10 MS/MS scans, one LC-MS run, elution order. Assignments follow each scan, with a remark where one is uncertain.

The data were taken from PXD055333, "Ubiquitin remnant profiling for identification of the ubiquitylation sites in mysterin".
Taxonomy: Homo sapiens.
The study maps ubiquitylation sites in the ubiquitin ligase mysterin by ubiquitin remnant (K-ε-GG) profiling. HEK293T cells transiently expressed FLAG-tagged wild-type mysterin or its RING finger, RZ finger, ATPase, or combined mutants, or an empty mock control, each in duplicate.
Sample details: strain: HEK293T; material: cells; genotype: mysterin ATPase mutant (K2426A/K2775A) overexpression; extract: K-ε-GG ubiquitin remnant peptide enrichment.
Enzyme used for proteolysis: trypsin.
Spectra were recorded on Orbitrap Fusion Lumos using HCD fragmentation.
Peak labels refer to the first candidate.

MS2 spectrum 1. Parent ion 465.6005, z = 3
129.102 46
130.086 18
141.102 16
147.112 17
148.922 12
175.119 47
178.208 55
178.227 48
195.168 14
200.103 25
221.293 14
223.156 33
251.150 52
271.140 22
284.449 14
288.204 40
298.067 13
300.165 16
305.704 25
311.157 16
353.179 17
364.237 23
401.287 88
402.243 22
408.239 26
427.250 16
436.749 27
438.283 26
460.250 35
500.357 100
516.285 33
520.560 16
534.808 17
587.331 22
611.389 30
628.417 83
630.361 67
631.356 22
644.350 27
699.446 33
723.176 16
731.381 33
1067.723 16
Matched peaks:
175.12 → y1
288.20 → y2
401.29 → y3
500.36 → y4
628.42 → y5
699.45 → y6
611.39 → y5-NH3
Call: HNK(gg)TTAQVLIR (0.99)
Matched intensity: 31%
Bonds covered: 6 of 10
Source protein: Aldo-keto reductase family 1 member B1 (AKR1B1, P15121)

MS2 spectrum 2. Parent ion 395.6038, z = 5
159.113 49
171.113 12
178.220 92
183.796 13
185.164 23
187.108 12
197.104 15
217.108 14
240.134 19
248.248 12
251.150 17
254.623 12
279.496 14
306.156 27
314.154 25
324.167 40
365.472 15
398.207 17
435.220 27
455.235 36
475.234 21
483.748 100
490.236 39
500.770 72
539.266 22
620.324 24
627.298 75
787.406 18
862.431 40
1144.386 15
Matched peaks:
490.24 → y4
627.30 → y5
314.15 → y5++
435.22 → y6++
483.75 → y7++
171.11 → b2
475.23 → y7-NH3++
539.27 → y8-H2O++
240.13 → b3-H2O
862.43 → b9-NH3
159.11 → SV-CO internal
187.11 → SV internal
251.15 → HI internal
306.16 → SVH-H2O internal
324.17 → SVH internal
Call: GISVHISNAEPK(gg)HNSNR (0.90)
Matched intensity: 57%
Bonds covered: 5 of 16
Source protein: TAR DNA-binding protein 43 (TARDBP, Q13148)

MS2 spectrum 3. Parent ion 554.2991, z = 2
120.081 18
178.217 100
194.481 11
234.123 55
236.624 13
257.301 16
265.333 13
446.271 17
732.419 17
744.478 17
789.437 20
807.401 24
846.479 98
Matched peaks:
446.27 → y4
846.48 → y7
234.12 → a2
120.08 → imm F
Call: NFGTK(gg)ISAR (0.90)
Matched intensity: 45%
Bonds covered: 2 of 8
Source protein: ATP-dependent 6-phosphofructokinase, platelet type (PFKP, Q01813)

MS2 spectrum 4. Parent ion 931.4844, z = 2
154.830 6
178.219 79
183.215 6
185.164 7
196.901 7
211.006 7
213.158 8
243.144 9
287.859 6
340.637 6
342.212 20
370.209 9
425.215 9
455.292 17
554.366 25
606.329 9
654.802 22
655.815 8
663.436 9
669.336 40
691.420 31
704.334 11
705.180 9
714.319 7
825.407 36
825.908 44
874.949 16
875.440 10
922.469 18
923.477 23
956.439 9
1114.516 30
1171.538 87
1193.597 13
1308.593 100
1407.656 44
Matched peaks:
425.22 → y3
669.34 → y5
956.44 → y8
1114.52 → y10
1171.54 → y11
1308.59 → y12
654.80 → y12++
1407.66 → y13
704.33 → y13++
825.41 → y14++
874.95 → y15++
213.16 → b2
455.29 → b3
554.37 → b4
691.42 → b5
185.16 → a2
922.47 → p-H2O++
342.21 → VK(gg) internal
825.91 → y14++ isotope
Call: LVK(gg)VHGGTTADMIYSR (0.99)
Matched intensity: 72%
Bonds covered: 9 of 15
Source protein: E3 ubiquitin-protein ligase RNF213 (RNF213, Q63HN8)

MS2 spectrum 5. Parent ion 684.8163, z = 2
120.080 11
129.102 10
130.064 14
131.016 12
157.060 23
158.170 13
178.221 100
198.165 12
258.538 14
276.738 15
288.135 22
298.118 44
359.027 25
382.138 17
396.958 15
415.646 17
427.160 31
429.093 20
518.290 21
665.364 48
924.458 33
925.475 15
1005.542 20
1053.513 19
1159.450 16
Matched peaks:
518.29 → y3
665.36 → y4
924.46 → y6
1053.51 → y7
129.10 → y1-H2O
298.12 → b2-H2O
427.16 → b3-H2O
288.14 → a2
120.08 → imm F
Call: EWEMQFK(gg)EK (0.95)
Matched intensity: 41%
Bonds covered: 4 of 8
Source protein: Membrane-associated progesterone receptor component 2 (PGRMC2, O15173)

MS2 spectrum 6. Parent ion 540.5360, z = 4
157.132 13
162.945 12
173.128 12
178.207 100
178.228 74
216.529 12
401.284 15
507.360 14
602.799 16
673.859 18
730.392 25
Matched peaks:
401.28 → y3
673.86 → y11++
730.39 → y12++
Call: QQTDNLLK(gg)SHASGTYLIR (0.60)

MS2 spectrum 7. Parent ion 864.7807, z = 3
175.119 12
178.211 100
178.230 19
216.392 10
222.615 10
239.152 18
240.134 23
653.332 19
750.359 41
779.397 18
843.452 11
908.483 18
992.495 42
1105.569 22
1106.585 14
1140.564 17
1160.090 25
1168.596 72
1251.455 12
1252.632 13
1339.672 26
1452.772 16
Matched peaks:
175.12 → y1
750.36 → y6
992.50 → y7
1105.57 → y8
1252.63 → y9
1339.67 → y10
1452.77 → y11
1168.60 → y20++
779.40 → y20+++
653.33 → b6
908.48 → b9
1140.56 → b11
1160.09 → y20-NH3++
239.15 → b2-H2O
240.13 → b2-NH3
Call: KQPPSDAALTMLSFIK(gg)SNC(cam)TLR (0.90)
Matched intensity: 68%
Bonds covered: 10 of 21
Source protein: E3 ubiquitin-protein ligase RNF213 (RNF213, Q63HN8)

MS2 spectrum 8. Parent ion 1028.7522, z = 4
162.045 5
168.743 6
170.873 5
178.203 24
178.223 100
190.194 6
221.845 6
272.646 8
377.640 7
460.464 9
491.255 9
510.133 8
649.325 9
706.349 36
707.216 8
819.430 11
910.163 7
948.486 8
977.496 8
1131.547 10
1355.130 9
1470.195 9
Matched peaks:
491.26 → y5
649.33 → y7
706.35 → y8
819.43 → y9
948.49 → y10
272.65 → y6-H2O++
Call: IWNHPDVLYEALQK(gg)ESLANEQDLDVEELGSAGTSAR (0.60)

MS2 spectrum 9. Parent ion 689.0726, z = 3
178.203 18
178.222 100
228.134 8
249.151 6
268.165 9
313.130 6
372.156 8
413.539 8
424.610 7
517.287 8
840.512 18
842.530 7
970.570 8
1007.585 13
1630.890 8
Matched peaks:
842.53 → y8
840.51 → y15++
228.13 → b2
Call: VQGTPVASK(gg)LQVLVGDVLK (0.55)

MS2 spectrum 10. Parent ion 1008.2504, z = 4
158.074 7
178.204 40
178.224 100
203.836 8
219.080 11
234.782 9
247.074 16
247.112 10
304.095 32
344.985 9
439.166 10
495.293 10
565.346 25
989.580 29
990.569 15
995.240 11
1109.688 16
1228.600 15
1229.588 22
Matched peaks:
565.35 → y5
989.58 → y9
495.29 → y9++
1228.60 → y22++
247.07 → b2
304.10 → b3
219.08 → a2
Call: DMGYPLAVK(gg)LGTITPDGADVYSFQEEEPVLDPHLAK (0.60)